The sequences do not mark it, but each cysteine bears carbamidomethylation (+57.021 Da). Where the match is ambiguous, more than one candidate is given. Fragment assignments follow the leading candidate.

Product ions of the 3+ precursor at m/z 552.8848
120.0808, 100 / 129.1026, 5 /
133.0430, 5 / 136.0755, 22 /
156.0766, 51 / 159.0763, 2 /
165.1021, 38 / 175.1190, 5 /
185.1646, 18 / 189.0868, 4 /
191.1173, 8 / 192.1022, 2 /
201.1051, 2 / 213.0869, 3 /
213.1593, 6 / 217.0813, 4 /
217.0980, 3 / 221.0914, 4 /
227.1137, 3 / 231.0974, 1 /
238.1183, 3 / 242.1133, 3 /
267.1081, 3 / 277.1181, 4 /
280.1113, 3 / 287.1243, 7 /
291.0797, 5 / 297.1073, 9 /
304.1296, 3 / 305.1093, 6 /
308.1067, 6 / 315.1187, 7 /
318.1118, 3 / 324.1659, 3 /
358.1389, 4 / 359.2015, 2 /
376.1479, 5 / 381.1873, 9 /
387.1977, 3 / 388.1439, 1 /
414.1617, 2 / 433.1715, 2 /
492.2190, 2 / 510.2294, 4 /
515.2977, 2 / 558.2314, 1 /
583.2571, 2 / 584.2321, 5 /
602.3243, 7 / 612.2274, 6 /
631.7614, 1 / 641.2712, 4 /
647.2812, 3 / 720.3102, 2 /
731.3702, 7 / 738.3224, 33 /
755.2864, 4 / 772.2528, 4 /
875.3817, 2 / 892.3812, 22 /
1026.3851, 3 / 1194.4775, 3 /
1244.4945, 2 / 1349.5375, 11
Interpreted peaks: [(156.0766, "y1"), (227.1137, "y2"), (324.1659, "y3"), (381.1873, "y4"), (510.2294, "y5"), (641.2712, "y6"), (738.3224, "y7"), (875.3817, "y8"), (631.7614, "y11++"), (1349.5375, "y12"), (755.2864, "y13++"), (308.1067, "b2"), (492.2190, "y5-H2O"), (720.3102, "y7-H2O"), (558.2314, "y10-H2O++"), (1244.4945, "y11-H2O"), (280.1113, "a2"), (189.0868, "int SE-CO"), (217.0813, "int SE"), (267.1081, "int EH"), (318.1118, "int MEG"), (583.2571, "int PMEGPA"), (120.0808, "immonium F"), (133.0430, "immonium C(cam)")]
Peptide call: FCSEEEHPMEGPAH
Certainty: 0.99
Next best: none close
PTMs: only the fixed ones | Precursor mass error: -1.1 ppm | Backbone bonds with an ion: 11 of 13 | Protein's organism: Homo sapiens | Measured neutral mass: 1655.633 Da | Order not shown by the fragments: none

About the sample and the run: The analysed material came from Homo sapiens. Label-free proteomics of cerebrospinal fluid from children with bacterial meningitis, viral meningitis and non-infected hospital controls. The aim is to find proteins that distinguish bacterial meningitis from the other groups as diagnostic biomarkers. Recorded for this sample: material: cerebrospinal fluid. Peptides were generated by digestion with trypsin. Instrument: Q Exactive. Processing: isotope clusters collapsed and converted to charge 1; other peaks left as measured.